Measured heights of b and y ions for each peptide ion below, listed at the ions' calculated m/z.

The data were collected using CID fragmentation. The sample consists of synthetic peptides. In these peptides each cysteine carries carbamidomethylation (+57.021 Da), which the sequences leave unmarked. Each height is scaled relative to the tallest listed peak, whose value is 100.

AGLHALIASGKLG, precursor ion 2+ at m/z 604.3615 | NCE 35
- 189.123;3 [y2]
- 242.150;2 [b3]
- 317.218;5 [y3]
- 374.240;9 [y4]
- 379.209;16 [b4]
- 446.256;10 [b10 2+]
- 450.246;28 [b5]
- 461.272;15 [y5]
- 483.790;36 [y10 2+]
- 510.303;26 [b11 2+]
- 532.309;29 [y6]
- 540.332;7 [y11 2+]
- 563.330;43 [b6]
- 566.846;100 [b12 2+]
- 568.843;7 [y12 2+]
- 645.393;23 [y7]
- 676.414;47 [b7]
- 747.451;43 [b8]
- 758.477;26 [y8]
- 829.514;31 [y9]
- 834.483;27 [b9]
- 891.505;23 [b10]
- 966.573;5 [y10]
- 1019.600;23 [b11]

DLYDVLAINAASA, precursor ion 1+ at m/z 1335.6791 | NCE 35
- 507.209;1 [b4]
- 617.325;4 [y7]
- 719.361;4 [b6]
- 730.409;4 [y8]
- 790.398;34 [b7]
- 829.478;1 [y9]
- 903.482;51 [b8]
- 944.505;1 [y10]
- 1017.525;16 [b9]
- 1088.562;72 [b10]
- 1107.568;2 [y11]
- 1159.599;100 [b11]
- 1246.631;80 [b12]

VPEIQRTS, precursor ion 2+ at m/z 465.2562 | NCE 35
- 197.128;4 [b2]
- 326.171;4 [b3]
- 363.199;7 [y3]
- 412.735;4 [b7 2+]
- 415.722;100 [y7 2+]
- 439.255;2 [b4]
- 491.257;9 [y4]
- 567.314;1 [b5]
- 604.341;11 [y5]
- 733.384;14 [y6]
- 830.437;5 [y7]

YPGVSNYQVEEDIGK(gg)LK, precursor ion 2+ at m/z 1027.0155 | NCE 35
- 318.145;6 [b3]
- 417.213;12 [b4]
- 502.335;20 [y3]
- 504.245;7 [b5]
- 559.356;60 [y4]
- 572.814;6 [y9 2+]
- 618.288;14 [b6]
- 636.843;3 [y10 2+]
- 672.440;70 [y5]
- 718.375;7 [y11 2+]
- 775.396;2 [y12 2+]
- 781.352;11 [b7]
- 787.467;44 [y6]
- 818.912;12 [y13 2+]
- 868.447;7 [y14 2+]
- 896.957;18 [y15 2+]
- 897.421;100 [b15 2+]
- 909.410;17 [b8]
- 916.510;22 [y7]
- 1008.479;17 [b9]
- 1045.552;23 [y8]
- 1137.521;11 [b10]
- 1144.621;19 [y9]
- 1266.564;6 [b11]
- 1272.679;10 [y10]
- 1381.591;30 [b12]
- 1435.743;9 [y11]
- 1494.675;9 [b13]
- 1549.786;7 [y12]
- 1551.696;11 [b14]
- 1636.818;17 [y13]
- 1792.908;5 [y15]
- 1793.834;26 [b15]

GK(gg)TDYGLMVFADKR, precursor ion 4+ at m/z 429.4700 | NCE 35
- 175.119;2 [y1]
- 201.111;1 [b3 2+]
- 212.787;2 [y5 3+]
- 245.143;1 [y4 2+]
- 258.624;9 [b4 2+]
- 289.490;8 [y7 3+]
- 300.167;13 [b2]
- 303.214;12 [y2]
- 318.677;8 [y5 2+]
- 327.185;15 [y8 3+]
- 340.156;19 [b5 2+]
- 346.192;14 [y9 3+]
- 368.667;23 [b6 2+]
- 401.214;33 [b3]
- 418.241;6 [y3]
- 433.731;16 [y7 2+]
- 438.889;1 [y11 3+]
- 472.571;23 [y12 3+]
- 489.278;4 [y4]
- 490.729;39 [b8 2+]
- 514.254;2 [b13 3+]
- 516.241;9 [b4]
- 518.784;100 [y9 2+]
- 600.316;43 [y10 2+]
- 636.346;7 [y5]
- 649.316;2 [b11 2+]
- 657.829;4 [y11 2+]
- 679.305;5 [b5]
- 708.353;3 [y12 2+]
- 735.415;2 [y6]
- 736.326;5 [b6]
- 849.410;1 [b7]

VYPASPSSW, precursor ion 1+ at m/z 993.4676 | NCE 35
- 292.129;4 [y2]
- 476.214;100 [y4]
- 518.261;5 [b5]
- 615.314;1 [b6]
- 702.346;4 [b7]
- 789.378;21 [b8]

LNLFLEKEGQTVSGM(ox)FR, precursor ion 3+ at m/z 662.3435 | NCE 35
- 228.134;1 [b2]
- 307.142;1 [y5 2+]
- 322.187;2 [y2]
- 356.676;3 [y6 2+]
- 407.200;5 [y7 2+]
- 469.223;3 [y3]
- 471.229;2 [y8 2+]
- 488.287;3 [b4]
- 494.279;1 [b8 2+]
- 499.740;2 [y9 2+]
- 526.244;25 [y4]
- 564.261;8 [y10 2+]
- 586.819;22 [b10 2+]
- 601.371;1 [b5]
- 613.276;100 [y5]
- 628.309;18 [y11 2+]
- 637.343;20 [b11 2+]
- 686.877;19 [b12 2+]
- 712.345;22 [y6]
- 730.413;18 [b6]
- 758.904;2 [b14 2+]
- 813.392;16 [y7]
- 822.906;2 [y14 2+]
- 832.422;3 [b15 2+]
- 858.508;9 [b7]
- 879.448;46 [y15 2+]
- 905.956;2 [b16 2+]
- 936.470;5 [y16 2+]
- 941.451;2 [y8]
- 987.551;6 [b8]
- 1044.572;2 [b9]
- 1172.631;4 [b10]

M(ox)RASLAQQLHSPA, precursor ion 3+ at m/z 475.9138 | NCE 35
- 187.108;12 [y2]
- 188.094;2 [b3 2+]
- 231.610;3 [b4 2+]
- 262.645;3 [y5 2+]
- 274.140;20 [y3]
- 288.152;6 [b5 2+]
- 304.144;5 [b2]
- 323.671;58 [b6 2+]
- 326.674;15 [y6 2+]
- 375.181;18 [b3]
- 387.700;80 [b7 2+]
- 390.704;56 [y7 2+]
- 411.199;36 [y4]
- 426.222;35 [y8 2+]
- 451.729;100 [b8 2+]
- 462.213;12 [b4]
- 508.271;58 [b9 2+]
- 524.283;45 [y5]
- 526.280;5 [y10 2+]
- 561.799;3 [y11 2+]
- 575.297;41 [b5]
- 576.801;47 [b10 2+]
- 620.317;56 [b11 2+]
- 639.849;6 [y12 2+]
- 646.334;42 [b6]
- 652.341;53 [y6]
- 668.843;23 [b12 2+]
- 774.393;12 [b7]
- 780.400;21 [y7]
- 851.437;5 [y8]